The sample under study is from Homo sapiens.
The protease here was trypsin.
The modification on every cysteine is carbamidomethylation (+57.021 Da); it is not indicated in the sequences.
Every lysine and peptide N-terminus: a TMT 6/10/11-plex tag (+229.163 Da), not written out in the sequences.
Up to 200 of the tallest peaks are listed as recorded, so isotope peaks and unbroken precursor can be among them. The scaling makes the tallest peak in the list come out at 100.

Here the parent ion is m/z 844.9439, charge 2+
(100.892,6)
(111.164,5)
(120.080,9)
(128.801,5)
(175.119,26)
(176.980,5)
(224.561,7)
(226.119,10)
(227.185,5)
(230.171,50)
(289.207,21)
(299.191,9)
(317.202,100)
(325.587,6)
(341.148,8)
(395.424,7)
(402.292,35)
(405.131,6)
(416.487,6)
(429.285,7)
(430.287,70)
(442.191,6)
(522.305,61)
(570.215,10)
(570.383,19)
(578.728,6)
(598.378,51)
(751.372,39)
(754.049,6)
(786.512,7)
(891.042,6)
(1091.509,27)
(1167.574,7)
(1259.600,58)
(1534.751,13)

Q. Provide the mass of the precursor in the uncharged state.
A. Using (m/z − 1.00728) × 2, the mass is 1687.873 Da.

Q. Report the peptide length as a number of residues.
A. 13 amino acid residues.

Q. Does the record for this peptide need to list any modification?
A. The answer is no.

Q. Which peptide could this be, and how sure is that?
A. SLPAPQDNDFLSR [0.99]

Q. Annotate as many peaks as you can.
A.
- y1, 175.119
- y4, 522.305
- y6, 751.372
- y9, 1091.509
- y11, 1259.600
- b1, 317.202
- b2, 430.287
- b4, 598.378
- b9, 1167.574
- a1, 289.207
- a2, 402.292
- a4, 570.383
- int(PQ), 226.119
- int(PQD), 341.148
- int(PQDND), 570.215
- immonium F, 120.080
- tag ion, 230.171

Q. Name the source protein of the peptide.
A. Receptor-interacting serine/threonine-protein kinase 2 (RIPK2, O43353), residues 363 to 375.

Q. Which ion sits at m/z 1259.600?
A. The annotation at m/z 1259.600 is y11, which stands for the last 11 residues (PAPQDNDFLSR), charge 1+.

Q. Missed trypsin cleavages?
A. The peptide contains none.

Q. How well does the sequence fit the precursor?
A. The deviation from the calculated m/z of 844.9439 is 0.0 ppm.